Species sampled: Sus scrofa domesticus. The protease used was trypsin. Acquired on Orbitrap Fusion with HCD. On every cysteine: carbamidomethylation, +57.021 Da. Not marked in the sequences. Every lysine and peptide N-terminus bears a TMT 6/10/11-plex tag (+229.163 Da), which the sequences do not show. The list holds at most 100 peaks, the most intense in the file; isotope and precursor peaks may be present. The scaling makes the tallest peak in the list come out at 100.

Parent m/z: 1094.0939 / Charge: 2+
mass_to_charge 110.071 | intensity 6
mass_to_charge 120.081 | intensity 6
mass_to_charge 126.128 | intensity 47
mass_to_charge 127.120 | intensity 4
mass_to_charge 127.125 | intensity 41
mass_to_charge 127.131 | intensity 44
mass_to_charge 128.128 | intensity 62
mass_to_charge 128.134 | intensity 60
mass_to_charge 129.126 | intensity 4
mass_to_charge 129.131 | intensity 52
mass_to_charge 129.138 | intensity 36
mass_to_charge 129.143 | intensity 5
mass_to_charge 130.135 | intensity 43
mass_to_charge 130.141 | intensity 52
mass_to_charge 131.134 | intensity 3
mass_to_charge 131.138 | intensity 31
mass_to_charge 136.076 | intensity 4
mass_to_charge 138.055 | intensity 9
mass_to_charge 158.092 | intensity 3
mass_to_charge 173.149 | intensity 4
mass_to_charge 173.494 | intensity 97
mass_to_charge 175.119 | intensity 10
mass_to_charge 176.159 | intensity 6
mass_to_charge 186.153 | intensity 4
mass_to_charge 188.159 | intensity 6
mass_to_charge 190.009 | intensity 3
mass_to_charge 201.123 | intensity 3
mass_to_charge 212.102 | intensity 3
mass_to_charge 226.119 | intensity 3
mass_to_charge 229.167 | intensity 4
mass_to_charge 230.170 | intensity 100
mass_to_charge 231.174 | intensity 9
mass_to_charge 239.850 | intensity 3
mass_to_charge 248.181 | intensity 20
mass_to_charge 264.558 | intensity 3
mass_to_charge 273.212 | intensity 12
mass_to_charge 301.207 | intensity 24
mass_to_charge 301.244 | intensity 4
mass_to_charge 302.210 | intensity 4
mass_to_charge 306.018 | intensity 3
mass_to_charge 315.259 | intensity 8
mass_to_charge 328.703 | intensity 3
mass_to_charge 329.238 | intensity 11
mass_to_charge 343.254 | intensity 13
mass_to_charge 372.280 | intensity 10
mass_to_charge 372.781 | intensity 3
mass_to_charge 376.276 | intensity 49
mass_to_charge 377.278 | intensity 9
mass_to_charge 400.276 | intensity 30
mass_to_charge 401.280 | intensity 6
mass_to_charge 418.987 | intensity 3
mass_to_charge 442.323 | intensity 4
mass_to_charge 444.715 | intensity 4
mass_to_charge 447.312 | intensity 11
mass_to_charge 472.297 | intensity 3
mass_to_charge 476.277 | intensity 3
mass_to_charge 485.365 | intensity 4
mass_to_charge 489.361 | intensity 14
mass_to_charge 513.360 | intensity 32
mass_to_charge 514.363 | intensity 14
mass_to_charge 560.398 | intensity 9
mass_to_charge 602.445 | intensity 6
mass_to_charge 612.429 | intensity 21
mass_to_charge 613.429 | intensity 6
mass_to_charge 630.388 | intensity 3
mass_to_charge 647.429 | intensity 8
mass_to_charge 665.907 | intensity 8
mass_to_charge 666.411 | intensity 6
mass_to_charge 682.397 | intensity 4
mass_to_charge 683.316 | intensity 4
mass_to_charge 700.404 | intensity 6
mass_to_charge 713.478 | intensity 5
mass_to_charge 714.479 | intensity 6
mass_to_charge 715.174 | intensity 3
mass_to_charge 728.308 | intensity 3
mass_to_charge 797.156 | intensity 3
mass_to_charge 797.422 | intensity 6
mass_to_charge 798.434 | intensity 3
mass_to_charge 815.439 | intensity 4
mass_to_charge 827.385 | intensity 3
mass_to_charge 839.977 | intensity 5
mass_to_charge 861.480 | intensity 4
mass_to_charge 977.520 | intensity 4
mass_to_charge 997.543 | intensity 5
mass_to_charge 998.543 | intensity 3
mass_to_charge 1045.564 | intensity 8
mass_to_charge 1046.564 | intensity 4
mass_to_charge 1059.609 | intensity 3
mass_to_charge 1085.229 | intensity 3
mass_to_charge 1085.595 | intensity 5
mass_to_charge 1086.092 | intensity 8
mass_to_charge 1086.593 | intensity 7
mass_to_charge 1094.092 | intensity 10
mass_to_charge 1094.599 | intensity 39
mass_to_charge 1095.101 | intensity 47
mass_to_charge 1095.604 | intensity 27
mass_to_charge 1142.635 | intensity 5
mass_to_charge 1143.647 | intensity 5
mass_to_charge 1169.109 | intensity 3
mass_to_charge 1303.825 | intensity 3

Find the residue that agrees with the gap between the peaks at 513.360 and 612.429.
The residue mass of valine (V) is 99.068, which matches the gap of 99.069.

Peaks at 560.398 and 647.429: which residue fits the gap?
The two peaks differ by 87.031; this matches serine (S), residue mass 87.032.

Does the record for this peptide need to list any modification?
No, none.

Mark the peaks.
376.276  y1
447.312  y2
560.398  y3
647.429  y4
1142.635  y9
301.207  b1
400.276  b2
513.360  b3
612.429  b4
713.478  b5
1045.564  b8
273.212  a1
372.280  a2
485.365  a3
1085.595  prec-17(2+)
1094.092  prec(2+)
120.081  imm(F)
230.170  intact tag
126.128  reporter ion
127.120  reporter ion
127.125  reporter ion
127.131  reporter ion
128.128  reporter ion
128.134  reporter ion
129.126  reporter ion
129.131  reporter ion
129.138  reporter ion
129.143  reporter ion
130.135  reporter ion
130.141  reporter ion
131.134  reporter ion
131.138  reporter ion
231.174  intact tag 13C
302.210  b1 13C
377.278  y1 13C
401.280  b2 13C
514.363  b3 13C
613.429  b4 13C
1046.564  b8 13C
1086.092  prec-17(2+) 13C
1086.593  prec-17(2+) 13C2
1143.647  y9 13C

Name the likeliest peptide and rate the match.
AVLVTGCDSGFGFSLAK - 0.99

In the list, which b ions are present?
b1, b2, b3, b4, b5 and b8.

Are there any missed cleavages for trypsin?
There are none.

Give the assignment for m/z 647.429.
m/z 647.429 corresponds to y4, i.e. the last 4 residues (SLAK), charge 1+.

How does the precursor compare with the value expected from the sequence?
Theory gives m/z 1094.0978; the error is then -3.6 ppm.